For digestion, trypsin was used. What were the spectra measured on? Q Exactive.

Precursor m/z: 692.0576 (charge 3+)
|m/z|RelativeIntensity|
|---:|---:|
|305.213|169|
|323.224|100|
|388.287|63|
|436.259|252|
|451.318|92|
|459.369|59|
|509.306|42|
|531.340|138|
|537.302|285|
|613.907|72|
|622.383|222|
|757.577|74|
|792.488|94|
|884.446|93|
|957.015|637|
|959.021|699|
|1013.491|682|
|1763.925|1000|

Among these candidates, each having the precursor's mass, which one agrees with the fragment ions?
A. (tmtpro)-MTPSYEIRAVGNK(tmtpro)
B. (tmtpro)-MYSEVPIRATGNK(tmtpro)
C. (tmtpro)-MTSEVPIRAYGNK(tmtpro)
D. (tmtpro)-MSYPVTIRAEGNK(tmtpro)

(tmtpro)-MTPSYEIRAVGNK(tmtpro) (A). Compare the matched b and y ions: 8 for A, 3 for B, 4 for C and 3 for D.

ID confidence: confident
Marked peaks:
- 305.213: cleaved tag
- 436.259: b1
- 451.318: y1
- 509.306: a2
- 531.340: y7(2+)
- 537.302: b2
- 622.383: y3
- 792.488: y5
- 884.446: b5
- 1013.491: b6